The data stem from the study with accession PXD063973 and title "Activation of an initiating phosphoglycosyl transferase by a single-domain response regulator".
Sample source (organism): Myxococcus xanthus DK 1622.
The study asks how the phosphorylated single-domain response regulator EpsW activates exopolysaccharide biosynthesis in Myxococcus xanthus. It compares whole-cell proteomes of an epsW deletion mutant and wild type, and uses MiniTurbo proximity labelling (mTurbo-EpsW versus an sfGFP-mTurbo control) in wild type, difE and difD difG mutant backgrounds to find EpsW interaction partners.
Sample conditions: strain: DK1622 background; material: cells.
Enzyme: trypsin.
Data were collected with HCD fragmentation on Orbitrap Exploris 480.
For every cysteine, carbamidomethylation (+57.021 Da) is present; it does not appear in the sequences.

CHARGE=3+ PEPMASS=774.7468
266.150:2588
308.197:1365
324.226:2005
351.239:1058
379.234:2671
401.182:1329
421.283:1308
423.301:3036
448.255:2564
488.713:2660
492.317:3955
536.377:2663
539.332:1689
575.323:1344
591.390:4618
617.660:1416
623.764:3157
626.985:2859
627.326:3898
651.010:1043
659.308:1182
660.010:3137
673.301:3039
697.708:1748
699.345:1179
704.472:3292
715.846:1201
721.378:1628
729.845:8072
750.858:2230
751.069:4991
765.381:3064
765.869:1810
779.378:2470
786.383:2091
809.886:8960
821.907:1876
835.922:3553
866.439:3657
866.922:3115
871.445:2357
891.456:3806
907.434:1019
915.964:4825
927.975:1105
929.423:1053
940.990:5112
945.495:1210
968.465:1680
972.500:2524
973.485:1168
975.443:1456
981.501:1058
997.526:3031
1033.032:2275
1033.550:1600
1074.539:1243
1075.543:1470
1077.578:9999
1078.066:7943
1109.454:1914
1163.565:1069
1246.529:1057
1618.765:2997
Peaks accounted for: 1618.765 y(16), 809.886 y(16)++, 866.439 y(17)++, 915.964 y(18)++, 972.500 y(19)++, 1077.578 y(21)++, 751.069 y(22)+++, 266.150 b(3), 379.234 b(4), 492.317 b(5), 591.390 b(6), 704.472 b(7), 351.239 a(4), 308.197 int PPL, 324.226 int PLL, 421.283 int PPLL, 536.377 int PLLVI
What it could be: {"APPLLVIPPRPDEGGGMDHVIAA": "fairly confident, 90%"}
Bond coverage: 7 of 22
Protein match: Serine aminopeptidase S33 domain-containing protein (MXAN_3284, Q1D790)
Protein's organism: Myxococcus xanthus
Stretches of unproven order: P8-A23